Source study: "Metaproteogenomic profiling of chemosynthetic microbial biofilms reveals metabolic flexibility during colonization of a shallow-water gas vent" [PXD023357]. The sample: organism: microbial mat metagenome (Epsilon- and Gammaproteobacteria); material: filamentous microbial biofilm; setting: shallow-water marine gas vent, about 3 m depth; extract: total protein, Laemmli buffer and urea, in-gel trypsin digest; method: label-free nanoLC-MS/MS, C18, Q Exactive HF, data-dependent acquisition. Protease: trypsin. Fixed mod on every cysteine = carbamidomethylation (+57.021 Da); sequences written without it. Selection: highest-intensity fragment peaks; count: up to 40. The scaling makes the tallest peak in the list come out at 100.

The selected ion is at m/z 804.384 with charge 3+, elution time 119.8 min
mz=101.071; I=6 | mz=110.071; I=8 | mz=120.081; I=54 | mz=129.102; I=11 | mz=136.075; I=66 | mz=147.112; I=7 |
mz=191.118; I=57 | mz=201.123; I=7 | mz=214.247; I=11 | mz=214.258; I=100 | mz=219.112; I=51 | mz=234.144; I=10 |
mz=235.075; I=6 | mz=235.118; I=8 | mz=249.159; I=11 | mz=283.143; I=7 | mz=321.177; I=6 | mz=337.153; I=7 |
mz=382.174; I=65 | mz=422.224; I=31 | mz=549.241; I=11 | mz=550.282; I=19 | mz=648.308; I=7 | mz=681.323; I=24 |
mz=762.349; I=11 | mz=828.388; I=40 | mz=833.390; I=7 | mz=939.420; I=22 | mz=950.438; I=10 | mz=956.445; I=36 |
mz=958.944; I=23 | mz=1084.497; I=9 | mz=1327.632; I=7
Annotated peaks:
147.112  y1
234.144  y2
321.177  y3
422.224  y4
550.282  y5
681.323  y6
828.388  y7
956.445  y8
1084.497  y9
958.944  y17 2+
219.112  b2
382.174  b3
1327.632  b12
129.102  y1-H2O
939.420  y8-NH3
950.438  y17-NH3 2+
191.118  a2
235.118  internal-PH
549.241  internal-PHEGQ
648.308  internal-PHEGQV
101.071  imm(Q)
110.071  imm(H)
120.081  imm(F)
136.075  imm(Y)
Putative IDs:
* AFYIPHEGQVNAQQFMQTSSK [99%]
Modifications: none; Calculated monoisotopic mass: 2410.1376 Da; Bond coverage: 12 of 20; Precursor neutral mass: 2410.130 Da; Residues the ladder does not order: A1-F2, P5-A12